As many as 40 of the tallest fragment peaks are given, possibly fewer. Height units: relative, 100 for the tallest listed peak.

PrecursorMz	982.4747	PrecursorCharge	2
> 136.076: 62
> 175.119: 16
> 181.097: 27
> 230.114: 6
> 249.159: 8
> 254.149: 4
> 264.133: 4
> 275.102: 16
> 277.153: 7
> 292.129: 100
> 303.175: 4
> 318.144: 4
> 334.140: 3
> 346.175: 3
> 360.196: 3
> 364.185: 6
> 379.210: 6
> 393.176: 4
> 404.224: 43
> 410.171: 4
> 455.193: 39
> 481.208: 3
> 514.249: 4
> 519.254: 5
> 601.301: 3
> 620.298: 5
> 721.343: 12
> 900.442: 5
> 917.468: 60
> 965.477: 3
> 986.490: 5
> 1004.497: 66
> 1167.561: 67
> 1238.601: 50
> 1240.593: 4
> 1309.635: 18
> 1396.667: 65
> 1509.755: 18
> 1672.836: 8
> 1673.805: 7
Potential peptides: {"YQYLSAAYSPVTTDTQR": 0.99}
Calculated mass: 1962.9323 Da; Intensity explained: 90%; Backbone bonds with an ion: 14 of 16; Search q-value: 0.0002; Measured neutral mass: 1962.935 Da
Peaks accounted for: y1 (175.119) | y2 (303.175) | y3 (404.224) | y4 (519.254) | y5 (620.298) | y6 (721.343) | y8 (917.468) | y9 (1004.497) | y10 (1167.561) | y11 (1238.601) | y12 (1309.635) | y13 (1396.667) | y14 (1509.755) | b2 (292.129) | b3 (455.193) | y8-NH3 (900.442) | y9-H2O (986.490) | b2-NH3 (275.102) | a2 (264.133) | internal TQ (230.114) | internal YL-CO (249.159) | internal YL (277.153) | internal YLS-H2O (346.175) | internal YLS (364.185) | internal SAAY (393.176) | internal PVTTD (514.249) | Imm-Y (136.076)

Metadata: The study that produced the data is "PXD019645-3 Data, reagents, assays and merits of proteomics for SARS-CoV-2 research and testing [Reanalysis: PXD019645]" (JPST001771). Experimental condition: material: cells. The digestion used trypsin. Spectra from Orbitrap Fusion Lumos.